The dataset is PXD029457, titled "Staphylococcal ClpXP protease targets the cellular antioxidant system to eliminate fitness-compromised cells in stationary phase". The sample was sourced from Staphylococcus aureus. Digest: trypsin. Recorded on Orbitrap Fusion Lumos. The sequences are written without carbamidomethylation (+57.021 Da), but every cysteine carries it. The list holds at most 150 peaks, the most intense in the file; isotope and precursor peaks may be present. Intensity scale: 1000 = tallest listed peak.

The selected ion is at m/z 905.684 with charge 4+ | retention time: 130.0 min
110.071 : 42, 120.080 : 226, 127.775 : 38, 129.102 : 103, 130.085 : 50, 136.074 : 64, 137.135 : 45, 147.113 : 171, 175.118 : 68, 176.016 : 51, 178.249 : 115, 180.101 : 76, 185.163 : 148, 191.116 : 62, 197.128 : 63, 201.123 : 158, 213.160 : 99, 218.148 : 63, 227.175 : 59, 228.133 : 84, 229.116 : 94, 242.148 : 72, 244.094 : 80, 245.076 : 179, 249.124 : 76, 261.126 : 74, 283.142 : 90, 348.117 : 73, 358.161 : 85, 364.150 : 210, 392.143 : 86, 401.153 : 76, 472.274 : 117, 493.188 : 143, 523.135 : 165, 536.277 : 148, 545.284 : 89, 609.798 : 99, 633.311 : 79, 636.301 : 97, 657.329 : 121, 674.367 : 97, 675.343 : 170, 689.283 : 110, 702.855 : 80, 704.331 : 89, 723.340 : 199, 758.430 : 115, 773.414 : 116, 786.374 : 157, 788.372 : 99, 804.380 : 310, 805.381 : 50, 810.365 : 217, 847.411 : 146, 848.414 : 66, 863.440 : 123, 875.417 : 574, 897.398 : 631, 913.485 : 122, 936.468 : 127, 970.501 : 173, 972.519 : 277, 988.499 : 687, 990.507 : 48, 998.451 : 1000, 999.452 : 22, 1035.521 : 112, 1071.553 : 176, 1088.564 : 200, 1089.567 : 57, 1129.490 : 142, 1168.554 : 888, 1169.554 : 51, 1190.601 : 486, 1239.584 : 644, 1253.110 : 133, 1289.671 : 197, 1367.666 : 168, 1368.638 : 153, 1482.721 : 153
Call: LM[+15.9949]EATLEAITFDELVGIQDM[+15.9949]GAAGLTSSSSEMAAK, 90%
PTMs: oxidation on M2 and oxidation on M20
Monoisotopic mass: 3618.6991 Da
Bonds covered: 15 of 34
Source protein: Phosphoribosylformylglycinamidine synthase subunit PurL (purL, P65900)
Location: 255-289
Protein's organism: Staphylococcus aureus
Order not fixed by the main ion series: L1-M2, E3-L6, T10-M20, G21-A22, G24-L25, S30-A33
Marked peaks: y(10) at 998.451, y(12) at 1168.554, b(9) at 988.499, y(13) at 1239.584, y(9) at 897.398, b(8) at 875.417, b(7) at 804.380, imm. F at 120.080, y(8) at 810.365, int. TFD at 364.150, y(7) at 723.340, int. DE at 245.076, b(10)-H2O at 1071.553, b(9)-H2O at 970.501, y(1) at 147.113, b(6) at 675.343, y(15) at 1367.666, y(2)-NH3 at 201.123, b(7)-H2O at 786.374, int. LV-CO at 185.163, b(6)-H2O at 657.329, y(1)-H2O at 129.102, int. LV at 213.160, y(6) at 636.301, int. FDE at 392.143, int. DEL at 358.161, int. QD at 244.094, int. TF at 249.124, b(2) at 261.126, int. IQ at 242.148, y(2) at 218.148, b(2)-CH4SO at 197.128, y(12) iso1 at 1169.554, y(1)-NH3 at 130.085, b(7) iso1 at 805.381, y(10) iso1 at 999.452